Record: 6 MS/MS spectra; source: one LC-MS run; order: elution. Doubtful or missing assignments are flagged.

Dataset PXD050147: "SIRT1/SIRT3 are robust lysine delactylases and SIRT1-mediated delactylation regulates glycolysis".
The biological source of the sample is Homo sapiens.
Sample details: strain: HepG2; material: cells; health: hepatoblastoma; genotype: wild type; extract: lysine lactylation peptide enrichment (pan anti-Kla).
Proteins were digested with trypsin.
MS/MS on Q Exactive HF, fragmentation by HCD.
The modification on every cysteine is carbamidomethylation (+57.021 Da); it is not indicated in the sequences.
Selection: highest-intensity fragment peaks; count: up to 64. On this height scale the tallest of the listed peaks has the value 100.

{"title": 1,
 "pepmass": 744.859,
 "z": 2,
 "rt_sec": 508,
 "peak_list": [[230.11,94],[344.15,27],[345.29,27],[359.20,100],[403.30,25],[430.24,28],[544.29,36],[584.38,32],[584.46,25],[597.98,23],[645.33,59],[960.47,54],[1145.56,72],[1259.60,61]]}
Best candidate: TQNGQDK[+72.0211]TNAPSR
Estimated probability: 0.90
Modifications: lactylation on K7; Calculated mass: 1487.6964 Da; Source protein: Activity-dependent neuroprotector homeobox protein (ADNP, Q9H2P0); Residues whose order the peaks leave open: T1-Q2, G4-Q5, D6-K7, P11-R13
Peak labels:
230.11	b2
359.20	y3
430.24	y4
544.29	y5
645.33	y6
960.47	y8
1145.56	y10
1259.60	y11

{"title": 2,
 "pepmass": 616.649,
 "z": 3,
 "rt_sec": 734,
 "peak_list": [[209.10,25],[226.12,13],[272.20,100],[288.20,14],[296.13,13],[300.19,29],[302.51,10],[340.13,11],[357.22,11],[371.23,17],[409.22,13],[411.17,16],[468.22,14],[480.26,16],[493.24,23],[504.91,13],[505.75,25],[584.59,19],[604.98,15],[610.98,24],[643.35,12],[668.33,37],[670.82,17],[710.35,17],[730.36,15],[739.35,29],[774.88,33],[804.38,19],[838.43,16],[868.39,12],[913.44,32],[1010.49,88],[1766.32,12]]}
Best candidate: K[+72.0211]VAHSDKPGSTSTASFR
Estimated probability: 0.90
Modifications: lactylation on K1; Calculated mass: 1846.9173 Da; Source protein: Vesicle-associated membrane protein-associated protein A (VAPA, Q9P0L0); Residues whose order the peaks leave open: K1-V2, S5-D6, G9-T11, S12-T13, S15-R17
Peak labels:
209.10	int. AH
272.20	a2
296.13	int. AHS
300.19	b2
340.13	int. HSD
371.23	b3
409.22	y3
468.22	int. HSDK
480.26	y4
493.24	y14(3+)
505.75	y10(2+)
610.98	prec-NH3(3+)
668.33	y6
670.82	y13(2+)
710.35	b6
730.36	y14-H2O(2+)
739.35	y14(2+)
774.88	y15(2+)
913.44	y9
1010.49	y10

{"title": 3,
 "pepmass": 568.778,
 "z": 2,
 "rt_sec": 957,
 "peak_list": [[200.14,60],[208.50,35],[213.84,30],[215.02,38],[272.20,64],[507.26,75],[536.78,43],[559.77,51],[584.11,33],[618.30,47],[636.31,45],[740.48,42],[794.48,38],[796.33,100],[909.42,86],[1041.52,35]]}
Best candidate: QVLCEK[+72.0211]CK
Estimated probability: 0.80
Other candidates: QVLCEKCK[+72.0211], probability 0.10
Source protein: PWWP domain-containing protein 2B (PWWP2B, Q6NUJ5)
Peak labels, taking the likeliest candidate:
200.14	a2
507.26	y3
559.77	prec-H2O(2+)
618.30	y4-H2O
636.31	y4
796.33	y5
909.42	y6

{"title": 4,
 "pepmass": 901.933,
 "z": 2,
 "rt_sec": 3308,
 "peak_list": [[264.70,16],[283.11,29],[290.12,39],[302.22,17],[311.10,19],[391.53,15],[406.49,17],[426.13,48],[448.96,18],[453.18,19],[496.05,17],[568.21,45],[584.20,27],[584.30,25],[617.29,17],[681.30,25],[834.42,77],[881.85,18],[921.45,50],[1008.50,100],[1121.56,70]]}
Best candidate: AAM[+15.9949]YDIISSPSK[+72.0211]DSTK at M+1
Estimated probability: 0.40
Peak labels:
290.12	b3
426.13	int. M[+15.9949]YD
453.18	b4
568.21	b5
617.29	b6-CH4SO
681.30	b6
834.42	y7
921.45	y8
1008.50	y9
1121.56	y10

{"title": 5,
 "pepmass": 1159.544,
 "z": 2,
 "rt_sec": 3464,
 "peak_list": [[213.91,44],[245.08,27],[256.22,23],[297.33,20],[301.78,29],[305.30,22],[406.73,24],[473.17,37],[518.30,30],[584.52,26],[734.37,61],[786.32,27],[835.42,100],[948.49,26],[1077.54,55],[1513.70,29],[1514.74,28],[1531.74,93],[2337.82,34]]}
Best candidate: AIEDEGGNPDEIEITSEGNK[+72.0211]K at M+1
Estimated probability: 0.40
Peak labels:
245.08	int. ED
518.30	y4
734.37	y6
786.32	b8
835.42	y7
948.49	y8
1077.54	y9
1513.70	y13-H2O
1514.74	y13-NH3
1531.74	y13

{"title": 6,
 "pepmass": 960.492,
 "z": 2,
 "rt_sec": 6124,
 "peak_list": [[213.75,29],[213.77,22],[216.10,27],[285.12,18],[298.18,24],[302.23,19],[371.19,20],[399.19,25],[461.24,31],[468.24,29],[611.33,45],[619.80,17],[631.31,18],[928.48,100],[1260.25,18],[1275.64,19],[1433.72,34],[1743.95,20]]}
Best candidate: QSSLASASFLPK[+72.0211]YFSSK
Estimated probability: 0.40
Peak labels:
216.10	b2
285.12	b3-H2O
298.18	int. PK[+72.0211]
399.19	b4-NH3
461.24	int. PK[+72.0211]Y
468.24	y4
631.31	y5
928.48	y7
1433.72	y12